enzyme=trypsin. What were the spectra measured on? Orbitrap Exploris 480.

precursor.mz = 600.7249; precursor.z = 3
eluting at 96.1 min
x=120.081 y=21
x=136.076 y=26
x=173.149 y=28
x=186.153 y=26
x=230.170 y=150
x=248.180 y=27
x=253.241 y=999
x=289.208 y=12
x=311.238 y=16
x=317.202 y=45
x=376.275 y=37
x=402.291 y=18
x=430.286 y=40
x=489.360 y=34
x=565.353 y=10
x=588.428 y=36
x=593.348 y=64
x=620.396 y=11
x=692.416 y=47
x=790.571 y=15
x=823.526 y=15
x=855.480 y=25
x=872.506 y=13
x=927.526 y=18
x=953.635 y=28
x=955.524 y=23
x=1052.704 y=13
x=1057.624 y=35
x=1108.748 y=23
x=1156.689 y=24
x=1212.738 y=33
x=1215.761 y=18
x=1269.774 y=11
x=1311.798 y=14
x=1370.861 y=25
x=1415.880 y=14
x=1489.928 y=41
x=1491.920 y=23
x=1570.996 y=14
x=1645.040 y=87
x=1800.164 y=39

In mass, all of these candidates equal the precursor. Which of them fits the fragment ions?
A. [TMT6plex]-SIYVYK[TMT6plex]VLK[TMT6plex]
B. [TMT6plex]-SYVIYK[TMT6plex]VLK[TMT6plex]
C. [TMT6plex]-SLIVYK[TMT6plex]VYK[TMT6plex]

[TMT6plex]-SIYVYK[TMT6plex]VLK[TMT6plex], candidate A.

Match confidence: 0.99
Fragment ions: Imm-Y at 136.076, tag ion at 230.170, a_1 at 289.208, b_1 at 317.202, y_1 at 376.275, a_2 at 402.291, b_2 at 430.286, y_2 at 489.360, a_3 at 565.353, y_3 at 588.428, b_3 at 593.348, internal VYK[TMT6plex] at 620.396, b_4 at 692.416, b_5 at 855.480, y_5 at 1108.748, b_6 at 1212.738, b_7 at 1311.798, precursor at 1800.164